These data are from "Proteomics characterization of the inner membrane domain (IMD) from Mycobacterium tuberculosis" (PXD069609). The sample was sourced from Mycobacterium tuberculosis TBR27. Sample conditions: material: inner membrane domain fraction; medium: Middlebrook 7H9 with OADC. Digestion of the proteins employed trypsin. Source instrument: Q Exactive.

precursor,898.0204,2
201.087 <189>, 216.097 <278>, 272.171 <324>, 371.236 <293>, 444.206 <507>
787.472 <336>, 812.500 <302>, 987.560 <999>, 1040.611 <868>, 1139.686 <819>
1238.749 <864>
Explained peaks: 272.171 y2 +PR | 371.236 y3 +V | 812.500 y8 | 1040.611 y10 +ID | 1139.686 y11 +V | 1238.749 y12 +V | 216.097 b3 +SGA | 444.206 b5 +LD
Putative peptide: SGALDIVVIDSVAALVPR
Conf.: 90%
Calculated monoisotopic mass: 1794.0251 Da; Mass error: +0.6 ppm; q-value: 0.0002; From protein: Protein RecA (recA, P9WHJ3); Residues: 136-153; Taxon: Mycobacterium tuberculosis; Observed mass: 1794.026 Da